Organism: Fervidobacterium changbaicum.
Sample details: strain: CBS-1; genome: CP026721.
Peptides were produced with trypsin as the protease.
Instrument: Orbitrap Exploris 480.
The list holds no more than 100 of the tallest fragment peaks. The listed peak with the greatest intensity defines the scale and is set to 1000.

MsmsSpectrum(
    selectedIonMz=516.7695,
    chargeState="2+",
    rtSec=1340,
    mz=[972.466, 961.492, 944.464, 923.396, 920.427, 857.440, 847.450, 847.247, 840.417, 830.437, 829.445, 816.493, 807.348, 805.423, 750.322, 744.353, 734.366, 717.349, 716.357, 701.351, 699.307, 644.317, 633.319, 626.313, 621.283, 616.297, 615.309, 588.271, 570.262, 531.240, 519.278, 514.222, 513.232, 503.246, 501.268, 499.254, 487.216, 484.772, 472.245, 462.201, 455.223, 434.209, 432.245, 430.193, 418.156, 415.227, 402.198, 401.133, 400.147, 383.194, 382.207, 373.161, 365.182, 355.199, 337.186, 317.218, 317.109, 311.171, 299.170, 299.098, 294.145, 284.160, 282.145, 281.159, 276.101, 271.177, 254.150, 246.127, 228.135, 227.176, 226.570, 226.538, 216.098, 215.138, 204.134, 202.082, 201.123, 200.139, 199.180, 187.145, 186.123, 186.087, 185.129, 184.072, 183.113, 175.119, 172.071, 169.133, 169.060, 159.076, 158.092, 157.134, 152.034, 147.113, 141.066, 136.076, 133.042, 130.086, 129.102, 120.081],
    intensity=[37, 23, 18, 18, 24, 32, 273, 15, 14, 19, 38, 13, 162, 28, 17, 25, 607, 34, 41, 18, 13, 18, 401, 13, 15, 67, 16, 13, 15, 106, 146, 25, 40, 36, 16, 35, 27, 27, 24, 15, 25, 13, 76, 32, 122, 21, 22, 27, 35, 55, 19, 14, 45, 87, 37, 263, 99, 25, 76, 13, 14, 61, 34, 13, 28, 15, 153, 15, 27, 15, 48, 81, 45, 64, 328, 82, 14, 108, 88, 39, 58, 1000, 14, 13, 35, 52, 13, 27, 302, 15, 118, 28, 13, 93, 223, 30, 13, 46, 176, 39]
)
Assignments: 129.102 = y1-H2O, 130.086 = y1-NH3, 147.113 = y1, 158.092 = a2, 169.060 = b2-NH3, 184.072 = internal-NS-H2O, 186.087 = b2, 186.123 = y2-H2O, 187.145 = internal-LT-CO, 200.139 = internal-NL-CO, 202.082 = internal-NS, 204.134 = y2, 215.138 = internal-LT, 216.098 = internal-TN, 228.135 = internal-NL, 271.177 = a3, 281.159 = b3-H2O, 282.145 = b3-NH3, 299.098 = internal-NSD-H2O, 299.170 = b3, 317.109 = internal-NSD, 317.218 = y3, 382.207 = b4-H2O, 383.194 = b4-NH3, 415.227 = y8-H2O²⁺, 418.156 = internal-TNSD, 430.193 = internal-NSDI, 432.245 = y4, 472.245 = y9-H2O²⁺, 501.268 = y5-H2O, 519.278 = y5, 615.309 = y6-H2O, 616.297 = y6-NH3, 633.319 = y6, 716.357 = y7-H2O, 734.366 = y7, 829.445 = y8-H2O, 847.450 = y8, 944.464 = y9-NH3, 961.492 = y9
Top hit: ANLTNSDIGK (prob. 0.99)
PTMs: none
Mass error: -0.3 ppm
Bond coverage: 9 of 9
Source protein: GLUG domain-containing protein (CBS1_07545, A0ABX5QT97)
Location: 92-101
Organism: Fervidobacterium changbaicum
Apparently also in the isolation window: LIGEETSER (2+), giving 175.119 = y1, 227.176 = b2, 621.283 = y5, 750.322 = y6, 807.348 = y7, 920.427 = y8